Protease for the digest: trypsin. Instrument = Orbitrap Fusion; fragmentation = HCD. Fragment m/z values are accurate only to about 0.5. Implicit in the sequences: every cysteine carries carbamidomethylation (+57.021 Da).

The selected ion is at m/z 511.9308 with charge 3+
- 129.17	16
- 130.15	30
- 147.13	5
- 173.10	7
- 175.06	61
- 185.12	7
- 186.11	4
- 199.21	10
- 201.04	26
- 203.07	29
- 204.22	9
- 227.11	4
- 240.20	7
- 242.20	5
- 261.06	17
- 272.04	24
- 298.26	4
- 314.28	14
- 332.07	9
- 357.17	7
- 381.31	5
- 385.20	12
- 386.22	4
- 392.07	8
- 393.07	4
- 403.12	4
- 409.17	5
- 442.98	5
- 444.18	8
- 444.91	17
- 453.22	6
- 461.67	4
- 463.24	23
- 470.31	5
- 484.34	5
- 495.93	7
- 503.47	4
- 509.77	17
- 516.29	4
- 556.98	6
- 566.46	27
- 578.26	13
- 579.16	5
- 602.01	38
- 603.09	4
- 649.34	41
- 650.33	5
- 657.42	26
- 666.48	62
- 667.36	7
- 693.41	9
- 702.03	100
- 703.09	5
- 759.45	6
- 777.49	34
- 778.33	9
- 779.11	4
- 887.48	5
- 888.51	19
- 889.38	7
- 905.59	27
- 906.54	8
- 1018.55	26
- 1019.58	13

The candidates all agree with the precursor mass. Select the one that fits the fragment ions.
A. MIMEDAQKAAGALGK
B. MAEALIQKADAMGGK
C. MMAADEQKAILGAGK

It is B, MAEALIQKADAMGGK. Match counts for b and y ions: 7 for A, 21 for B and 11 for C.

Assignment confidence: high
Marked peaks: y14++ at 702.03 | y13++ at 666.48 | a2 at 175.06 | y7 at 649.34 | y12++ at 602.01 | y8 at 777.49 | b2 at 203.07 | y9 at 905.59 | y11++ at 566.46 | y10 at 1018.55 | y5 at 463.24 | y13+++ or y9-NH3++ at 444.91 | y3 at 261.06 | y10++ at 509.77 | y1-H2O at 129.17 | y10 13C at 1019.58 | y6 at 578.26 | b4-H2O at 385.20 | b3 at 332.07 | y8 13C at 778.33 | y9 13C at 906.54 | y4 at 392.07 | b2-H2O at 185.12 | y9++ at 453.22 | y7 13C at 650.33 | y9-H2O at 887.48 | y1 at 147.13 | y6 13C at 579.16 | b5 at 516.29 | b4-H2O 13C at 386.22 | b4 at 403.12